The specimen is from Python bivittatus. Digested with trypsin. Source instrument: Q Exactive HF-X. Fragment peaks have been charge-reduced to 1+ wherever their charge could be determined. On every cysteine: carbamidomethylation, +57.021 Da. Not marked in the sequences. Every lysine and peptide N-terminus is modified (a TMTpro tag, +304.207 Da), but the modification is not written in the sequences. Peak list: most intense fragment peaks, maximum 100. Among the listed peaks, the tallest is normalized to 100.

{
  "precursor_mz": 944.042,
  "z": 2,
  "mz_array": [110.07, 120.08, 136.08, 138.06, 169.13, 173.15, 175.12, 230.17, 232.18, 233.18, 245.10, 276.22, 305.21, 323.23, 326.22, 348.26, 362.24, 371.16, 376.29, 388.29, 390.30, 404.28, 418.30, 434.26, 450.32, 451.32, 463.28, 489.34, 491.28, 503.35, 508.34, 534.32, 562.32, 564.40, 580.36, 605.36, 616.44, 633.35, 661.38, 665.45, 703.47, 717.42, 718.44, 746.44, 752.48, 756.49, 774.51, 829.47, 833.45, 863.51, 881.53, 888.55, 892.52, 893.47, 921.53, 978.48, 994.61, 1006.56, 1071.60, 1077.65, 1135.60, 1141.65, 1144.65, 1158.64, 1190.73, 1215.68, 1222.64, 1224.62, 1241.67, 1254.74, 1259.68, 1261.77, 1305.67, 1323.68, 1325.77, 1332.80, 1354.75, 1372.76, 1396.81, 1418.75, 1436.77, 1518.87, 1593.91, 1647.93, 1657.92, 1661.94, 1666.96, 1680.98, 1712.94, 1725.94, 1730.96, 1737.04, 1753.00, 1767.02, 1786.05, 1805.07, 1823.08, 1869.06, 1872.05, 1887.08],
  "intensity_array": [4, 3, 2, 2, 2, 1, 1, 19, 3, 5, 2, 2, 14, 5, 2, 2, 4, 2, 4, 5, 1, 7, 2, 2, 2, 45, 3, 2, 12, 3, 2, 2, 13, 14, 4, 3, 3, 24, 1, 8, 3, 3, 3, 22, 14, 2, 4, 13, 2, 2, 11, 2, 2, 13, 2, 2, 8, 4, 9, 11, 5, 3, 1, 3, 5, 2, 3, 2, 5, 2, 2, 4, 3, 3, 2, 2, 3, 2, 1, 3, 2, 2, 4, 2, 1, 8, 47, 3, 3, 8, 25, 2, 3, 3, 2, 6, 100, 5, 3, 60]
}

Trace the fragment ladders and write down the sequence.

Precursor m/z 944.042 at 2+ works out to 1886.069 Da neutral mass.

y ions, from the C-terminus, starting at water plus a proton (19.018):
y1 451.32: +432.30 = K(+304.21)
y2 564.40: +113.08 = L/I
y3 665.45: +101.05 = T
y4 752.48: +87.03 = S
y5 881.53: +129.05 = E
y6 994.61: +113.08 = L/I
y7 1141.65: +147.04 = M(+15.99)
y8 1254.74: +113.09 = L/I
y9 1325.77: +71.03 = A
y10 1396.81: +71.04 = A
From the final y ion to the whole peptide (MH+): 490.27 = possibly W, or A + D, or E + G, after taking off the terminal +304.21 (order not shown)

b series, N-terminal residue first, counted from a proton (1.007):
b1 362.24: +361.23 = G with the terminal +304.21
b2 491.28: +129.04 = E
b3 562.32: +71.04 = A
b4 633.35: +71.03 = A
b5 746.44: +113.09 = L/I
b6 893.47: +147.03 = M(+15.99)
b7 1006.56: +113.09 = L/I
b8 1135.60: +129.04 = E
b9 1222.64: +87.04 = S
b10 1323.68: +101.04 = T
b11 1436.77: +113.09 = L/I
From the last b ion to the whole peptide (MH+ - H2O): 432.30 = K(+304.21)

The matched peptide reads GEAALM(+15.99)IESTIK and has a calculated mass of 1886.068 Da. These steps cannot tell L from I.

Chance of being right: 0.99
Assignments:
451.32 → y1+
564.40 → y2+
665.45 → y3+
752.48 → y4+
881.53 → y5+
994.61 → y6+
1141.65 → y7+
1254.74 → y8+
1325.77 → y9+
1396.81 → y10+
362.24 → b1+
491.28 → b2+
562.32 → b3+
633.35 → b4+
746.44 → b5+
893.47 → b6+
1006.56 → b7+
1135.60 → b8+
1222.64 → b9+
1323.68 → b10+
1436.77 → b11+
863.51 → y5-H2O+
1077.65 → y7-CH4SO+
1190.73 → y8-CH4SO+
1261.77 → y9-CH4SO+
1332.80 → y10-CH4SO+
829.47 → b6-CH4SO+
1071.60 → b8-CH4SO+
1158.64 → b9-CH4SO+
1259.68 → b10-CH4SO+
1305.67 → b10-H2O+
1372.76 → b11-CH4SO+
1418.75 → b11-H2O+
463.28 → a2+
534.32 → a3+
605.36 → a4+
718.44 → a5+
1887.08 → parent+
305.21 → whole tag